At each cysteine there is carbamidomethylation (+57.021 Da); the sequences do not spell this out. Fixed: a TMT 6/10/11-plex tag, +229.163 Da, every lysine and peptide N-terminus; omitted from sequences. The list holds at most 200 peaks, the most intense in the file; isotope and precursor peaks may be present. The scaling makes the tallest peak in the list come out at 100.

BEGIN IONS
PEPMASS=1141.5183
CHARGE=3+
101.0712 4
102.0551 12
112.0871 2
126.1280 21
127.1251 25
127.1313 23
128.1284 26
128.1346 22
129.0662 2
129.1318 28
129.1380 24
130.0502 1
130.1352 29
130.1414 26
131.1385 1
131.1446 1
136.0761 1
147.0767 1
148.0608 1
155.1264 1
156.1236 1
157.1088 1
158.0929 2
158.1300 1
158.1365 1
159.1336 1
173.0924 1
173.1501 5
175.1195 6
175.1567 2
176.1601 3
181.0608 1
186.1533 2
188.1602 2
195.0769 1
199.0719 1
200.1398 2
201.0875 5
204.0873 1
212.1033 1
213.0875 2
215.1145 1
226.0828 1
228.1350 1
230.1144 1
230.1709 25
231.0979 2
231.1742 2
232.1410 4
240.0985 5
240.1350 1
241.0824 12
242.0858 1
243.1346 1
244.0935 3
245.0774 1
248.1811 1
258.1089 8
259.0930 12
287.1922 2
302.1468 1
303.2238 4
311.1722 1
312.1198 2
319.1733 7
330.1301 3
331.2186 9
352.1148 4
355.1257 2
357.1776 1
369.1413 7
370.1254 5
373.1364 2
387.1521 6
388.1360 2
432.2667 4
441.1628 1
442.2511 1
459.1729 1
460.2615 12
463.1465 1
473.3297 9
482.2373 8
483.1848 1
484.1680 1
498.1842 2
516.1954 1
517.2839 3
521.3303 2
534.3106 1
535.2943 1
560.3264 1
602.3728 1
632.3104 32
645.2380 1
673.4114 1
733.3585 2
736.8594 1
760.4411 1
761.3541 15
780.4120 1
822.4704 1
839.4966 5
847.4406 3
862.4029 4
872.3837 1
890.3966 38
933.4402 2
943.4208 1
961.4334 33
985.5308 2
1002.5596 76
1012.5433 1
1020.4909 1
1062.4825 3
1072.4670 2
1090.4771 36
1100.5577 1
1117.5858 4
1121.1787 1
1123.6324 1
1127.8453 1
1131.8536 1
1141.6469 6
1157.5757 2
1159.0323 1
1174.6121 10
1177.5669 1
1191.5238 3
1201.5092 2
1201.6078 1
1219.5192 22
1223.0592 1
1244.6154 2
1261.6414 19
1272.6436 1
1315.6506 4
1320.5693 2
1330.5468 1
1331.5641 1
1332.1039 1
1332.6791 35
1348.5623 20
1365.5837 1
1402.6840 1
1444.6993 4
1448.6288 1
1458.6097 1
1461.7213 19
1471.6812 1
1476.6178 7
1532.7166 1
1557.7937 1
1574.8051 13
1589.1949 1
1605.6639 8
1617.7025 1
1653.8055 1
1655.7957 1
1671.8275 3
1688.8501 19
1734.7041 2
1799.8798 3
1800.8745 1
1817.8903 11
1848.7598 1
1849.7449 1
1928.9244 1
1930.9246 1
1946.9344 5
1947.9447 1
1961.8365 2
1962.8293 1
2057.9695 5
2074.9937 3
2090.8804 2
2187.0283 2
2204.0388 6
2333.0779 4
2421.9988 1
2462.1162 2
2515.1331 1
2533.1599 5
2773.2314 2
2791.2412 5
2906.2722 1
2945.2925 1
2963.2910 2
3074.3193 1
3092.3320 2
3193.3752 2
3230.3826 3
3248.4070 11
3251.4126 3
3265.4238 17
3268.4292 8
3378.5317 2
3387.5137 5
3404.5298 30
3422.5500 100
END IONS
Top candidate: TEGDEEAEEEQEENLEASGDYKYSGR - 0.99
Mods: only the fixed ones
Formula: C136[13C]8H218N34[15N]2O60
Calculated mass: 3421.5323 Da
Precursor mass error: +0.2 ppm
Matched intensity: 86%
Bonds covered: 25 of 25
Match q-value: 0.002
Taxon: Homo sapiens
Order not fixed by the main ion series: none
Annotated peaks: 101.0712 = imm(Q), 102.0551 = imm(E), 112.0871 = imm(R-NH3), 126.1280 = reporter ion, 127.1251 = reporter ion, 127.1313 = reporter ion, 128.1284 = reporter ion, 128.1346 = reporter ion, 129.1318 = reporter ion, 129.1380 = reporter ion, 130.1352 = reporter ion, 130.1414 = reporter ion, 131.1385 = reporter ion, 131.1446 = reporter ion, 136.0761 = imm(Y), 157.1088 = y1-H2O, 158.0929 = y1-NH3, 173.0924 = EA-CO internal, 175.1195 = y1, 200.1398 = NL-CO internal, 201.0875 = EA internal, 215.1145 = y2-NH3, 226.0828 = EN-H2O internal, 228.1350 = NL internal, 230.1144 = EQ-CO internal, 230.1709 = tag ion, 231.0979 = EE-CO internal, 231.1742 = tag ion iso1, 232.1410 = y2, 240.0985 = EQ-H2O internal, 241.0824 = EE-H2O internal, 242.0858 = EE-H2O internal iso1, 243.1346 = LE internal, 244.0935 = EN internal, 245.0774 = DE internal, 258.1089 = EQ internal, 259.0930 = EE internal, 302.1468 = y3-NH3, 303.2238 = a1, 312.1198 = EEA-H2O internal, 319.1733 = y3, 330.1301 = EEA internal, 331.2186 = b1, 355.1257 = EEN-H2O internal, 357.1776 = ENL internal, 369.1413 = EEQ-H2O internal, 370.1254 = EEE-H2O internal, 373.1364 = EEN internal, 387.1521 = EEQ internal, 388.1360 = EEE internal, 432.2667 = a2, 442.2511 = b2-H2O, 459.1729 = EEAE internal, 460.2615 = b2, 482.2373 = y4, 516.1954 = EEEQ internal, 517.2839 = b3, 521.3303 = YK internal, 632.3104 = b4, 733.3585 = a5, 761.3541 = b5, 822.4704 = y5-NH3, 839.4966 = y5, 862.4029 = a6, 872.3837 = b6-H2O, 890.3966 = b6, 933.4402 = a7, 943.4208 = b7-H2O, 961.4334 = b7, 985.5308 = y6-NH3, 1002.5596 = y6, 1062.4825 = a8, 1072.4670 = b8-H2O, 1090.4771 = b8, 1100.5577 = y7-NH3, 1117.5858 = y7, 1157.5757 = y8-NH3, 1174.6121 = y8, 1191.5238 = a9, 1201.5092 = b9-H2O, 1219.5192 = b9, 1223.0592 = y19-NH3++, 1244.6154 = y9-NH3, 1261.6414 = y9, 1315.6506 = y10-NH3, 1320.5693 = a10, 1330.5468 = b10-H2O, 1332.6791 = y10, 1348.5623 = b10, 1444.6993 = y11-NH3, 1448.6288 = a11, 1458.6097 = b11-H2O, 1461.7213 = y11, 1476.6178 = b11, 1574.8051 = y12, 1605.6639 = b12, 1671.8275 = y13-NH3, 1688.8501 = y13, 1734.7041 = b13, 1799.8798 = y14-H2O, 1800.8745 = y14-H2O iso1, 1817.8903 = y14, 1848.7598 = b14, 1928.9244 = y15-H2O, 1946.9344 = y15, 1947.9447 = y15 iso1, 1961.8365 = b15, 1962.8293 = b15 iso1, 2057.9695 = y16-NH3, 2074.9937 = y16, 2090.8804 = b16, 2187.0283 = y17-NH3, 2204.0388 = y17, 2333.0779 = y18, 2462.1162 = y19, 2515.1331 = y20-H2O, 2533.1599 = y20, 2773.2314 = y22-H2O, 2791.2412 = y22, 2906.2722 = y23, 2945.2925 = y24-H2O, 2963.2910 = y24, 3074.3193 = y25-H2O, 3092.3320 = y25, 3422.5500 = prec

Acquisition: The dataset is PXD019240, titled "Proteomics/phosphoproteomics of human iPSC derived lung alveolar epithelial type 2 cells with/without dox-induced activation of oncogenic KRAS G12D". Origin (species): Homo sapiens. Conditions of this sample: strain: iPSC line with NKX2-1 GFP and SFTPC tdTomato reporters; material: iPSC-derived alveolar epithelial type 2 cells; genotype: doxycycline-inducible KRAS G12D in AAVS1; extract: whole proteome; tmt mix: doxycycline vs vehicle. Enzyme: trypsin. These spectra were measured on Q Exactive HF-X. Peaks come from MaxQuant's processed lists, in which most multiply charged fragments are given as 1+.